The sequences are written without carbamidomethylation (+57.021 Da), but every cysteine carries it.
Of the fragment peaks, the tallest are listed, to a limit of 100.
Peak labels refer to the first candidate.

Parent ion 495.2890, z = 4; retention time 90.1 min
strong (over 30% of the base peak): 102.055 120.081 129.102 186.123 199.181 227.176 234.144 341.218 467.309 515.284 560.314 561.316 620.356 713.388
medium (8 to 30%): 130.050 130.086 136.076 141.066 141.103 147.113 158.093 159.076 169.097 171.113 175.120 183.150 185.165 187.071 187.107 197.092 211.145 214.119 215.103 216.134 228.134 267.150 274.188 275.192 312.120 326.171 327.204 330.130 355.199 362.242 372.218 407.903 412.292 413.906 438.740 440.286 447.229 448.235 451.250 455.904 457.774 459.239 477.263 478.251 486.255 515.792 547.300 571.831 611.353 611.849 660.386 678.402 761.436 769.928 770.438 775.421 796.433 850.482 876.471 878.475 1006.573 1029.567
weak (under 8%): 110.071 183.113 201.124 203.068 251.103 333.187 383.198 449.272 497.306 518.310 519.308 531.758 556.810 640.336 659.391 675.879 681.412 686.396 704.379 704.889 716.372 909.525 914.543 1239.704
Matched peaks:
147.113	y1 +K
234.144	y2 +S
362.242	y3 +K
914.543	y8
457.774	y8(2+)
1029.567	y9 +D
515.284	y9(2+)
571.831	y10(2+) +I
1239.704	y11 +P
620.356	y11(2+)
413.906	y11(3+)
713.388	y13(2+) +GE
769.928	y14(2+) +I
227.176	b2 +II
341.218	b3 +N
440.286	b4 +V
611.353	b17(3+)
129.102	y1-H2O
130.086	y1-NH3
216.134	y2-H2O
611.849	y11-NH3(2+)
675.879	y12-H2O(2+)
704.379	y13-H2O(2+)
199.181	a2
412.292	a4
326.171	internal PID
327.204	internal INV
102.055	imm. E
Peptide: IINVIGEPIDERGPIKSK
Reliability: confident
Calculated monoisotopic mass: 1977.1259 Da
Precursor error: +0.5 ppm
Bond coverage: 11 of 17
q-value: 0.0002
Protein match: ATP synthase subunit beta, mitochondrial (ATP2, P00830)
Position in protein: 128-145
Protein's organism: Saccharomyces cerevisiae
Neutral mass: 1977.127 Da
Order not fixed by the main ion series: G6-E7, E11-I15

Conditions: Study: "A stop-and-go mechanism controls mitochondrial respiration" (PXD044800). Sample organism: Saccharomyces cerevisiae. Sample details: material: mitochondria. Digestion: trypsin. The peptides were measured on Orbitrap Exploris 480.